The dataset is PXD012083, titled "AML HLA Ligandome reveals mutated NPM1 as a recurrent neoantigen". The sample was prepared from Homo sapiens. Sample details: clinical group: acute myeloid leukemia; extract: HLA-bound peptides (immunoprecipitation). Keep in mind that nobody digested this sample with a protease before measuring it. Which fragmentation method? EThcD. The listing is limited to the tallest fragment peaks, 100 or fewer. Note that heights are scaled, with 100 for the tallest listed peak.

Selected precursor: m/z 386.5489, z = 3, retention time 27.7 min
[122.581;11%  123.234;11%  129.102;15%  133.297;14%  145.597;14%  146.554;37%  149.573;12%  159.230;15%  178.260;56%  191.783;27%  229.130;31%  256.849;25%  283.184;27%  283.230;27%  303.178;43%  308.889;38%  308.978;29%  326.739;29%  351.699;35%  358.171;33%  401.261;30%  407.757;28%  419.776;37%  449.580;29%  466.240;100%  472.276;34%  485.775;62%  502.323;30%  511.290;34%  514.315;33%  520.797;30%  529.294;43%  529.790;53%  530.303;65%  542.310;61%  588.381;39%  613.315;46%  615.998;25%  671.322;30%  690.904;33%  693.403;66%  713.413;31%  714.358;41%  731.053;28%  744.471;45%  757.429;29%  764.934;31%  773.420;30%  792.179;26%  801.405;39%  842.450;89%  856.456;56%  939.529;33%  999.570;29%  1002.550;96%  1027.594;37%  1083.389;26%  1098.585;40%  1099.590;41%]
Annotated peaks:
- 693.403: z6
- 856.456: z7
- 303.178: c2
- 466.240: c3
- 613.315: c4
- 714.358: c5
- 842.450: c6
- 485.775: c7^2+
- 529.294: c8^2+
Suggested sequence: ERYFTKKSV, 0.99
Modified residues: none
Molecular formula: C53H84N14O15
Cleavages seen: 7 of 8
Protein: Nuclear exosome regulator NRDE2 (NRDE2, Q9H7Z3)
Species: Homo sapiens
Precursor neutral mass: 1156.625 Da
Residues the ladder does not order: E1-R2